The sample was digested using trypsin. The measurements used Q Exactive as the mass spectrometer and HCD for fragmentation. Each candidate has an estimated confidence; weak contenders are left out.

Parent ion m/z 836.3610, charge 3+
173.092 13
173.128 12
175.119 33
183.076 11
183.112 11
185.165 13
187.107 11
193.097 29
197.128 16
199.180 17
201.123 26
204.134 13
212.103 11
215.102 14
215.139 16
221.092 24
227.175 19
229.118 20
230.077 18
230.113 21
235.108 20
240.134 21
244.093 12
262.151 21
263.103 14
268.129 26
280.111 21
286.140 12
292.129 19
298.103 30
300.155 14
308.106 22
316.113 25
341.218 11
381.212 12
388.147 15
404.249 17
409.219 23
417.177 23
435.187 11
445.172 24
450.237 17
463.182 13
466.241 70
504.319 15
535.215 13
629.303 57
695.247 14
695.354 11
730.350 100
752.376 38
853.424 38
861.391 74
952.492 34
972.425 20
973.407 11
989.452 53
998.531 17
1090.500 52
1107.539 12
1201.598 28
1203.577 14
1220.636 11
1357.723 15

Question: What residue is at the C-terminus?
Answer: Arginine [R].

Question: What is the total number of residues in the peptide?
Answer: A total of 21 residues.

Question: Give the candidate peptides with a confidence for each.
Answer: EADFFC[+57.0215]FGTNDLTQMTYGFSR [99%]

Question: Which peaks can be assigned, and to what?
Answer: a2 (173.092); y1 (175.119); b2-H2O (183.076); int(YG-CO) (193.097); int(LT-H2O) (197.128); int(DL-CO) (201.123); int(TQ-H2O) (212.103); int(LT) (215.139); int(YG) (221.092); int(DL) (229.118); int(ND) (230.077); int(TQ) (230.113); int(FS) (235.108); y2 (262.151); int(DF) (263.103); int(FC[+57.0215]-CO) (280.111); int(GFS) (292.129); b3-H2O (298.103); int(FC[+57.0215]) (308.106); b3 (316.113); int(GTND) (388.147); y3 (409.219); a4 (435.187); b4-H2O (445.172); b4 (463.182); y4 (466.241); y5 (629.303); y6 (730.350); y7 (861.391); y8-NH3 (972.425); y8 (989.452); y9 (1090.500); y10 (1203.577)